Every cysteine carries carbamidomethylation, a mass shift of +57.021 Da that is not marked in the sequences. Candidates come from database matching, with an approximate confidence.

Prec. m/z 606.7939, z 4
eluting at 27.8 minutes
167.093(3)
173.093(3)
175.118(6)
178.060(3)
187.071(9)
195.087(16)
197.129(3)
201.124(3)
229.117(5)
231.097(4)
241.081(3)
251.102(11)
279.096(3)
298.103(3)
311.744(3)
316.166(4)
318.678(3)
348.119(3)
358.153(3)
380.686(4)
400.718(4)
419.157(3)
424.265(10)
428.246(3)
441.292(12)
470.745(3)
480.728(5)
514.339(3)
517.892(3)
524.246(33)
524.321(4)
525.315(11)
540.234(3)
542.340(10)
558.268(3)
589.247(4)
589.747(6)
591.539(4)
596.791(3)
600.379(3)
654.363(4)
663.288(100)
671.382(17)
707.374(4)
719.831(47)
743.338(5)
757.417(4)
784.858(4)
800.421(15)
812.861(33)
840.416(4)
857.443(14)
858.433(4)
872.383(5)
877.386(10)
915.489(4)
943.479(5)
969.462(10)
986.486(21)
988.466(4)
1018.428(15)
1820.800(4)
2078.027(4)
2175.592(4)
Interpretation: (carb)-RLKTEEGEIDYSAEEGENRR
ID confidence: 99%
Runners-up: -
Modifications: carbamylation on the N-terminus
Chemical formula: C98H158N32O40
Precursor mass error: +6.3 ppm
Cleavages seen: 12 of 19
Taxon: Homo sapiens
Peak labels: {"y1+": 175.12, "int(EG)": 187.07, "int(ID-CO)": 201.12, "int(ID)": 229.12, "int(TE)": 231.10, "int(YS)": 251.10, "int(DY)": 279.10, "y5++": 316.17, "y6++": 380.69, "b6++": 400.72, "b3-NH3+": 424.27, "b3+": 441.29, "y8++": 480.73, "y9++": 524.25, "b4-NH3+": 525.32, "b4+": 542.34, "b5-NH3+": 654.36, "y11++": 663.29, "b5+": 671.38, "y12++": 719.83, "y6-NH3+": 743.34, "b6+": 800.42, "y14++": 812.86, "b7-NH3+": 840.42, "b7+": 857.44, "y7-NH3+": 872.38, "y15++": 877.39, "b8-NH3+": 969.46, "b8+": 986.49}

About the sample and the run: The sample material stems from Homo sapiens. Sample conditions: strain: LoVo. Protease used: trypsin. The technique used to fragment the peptides was HCD.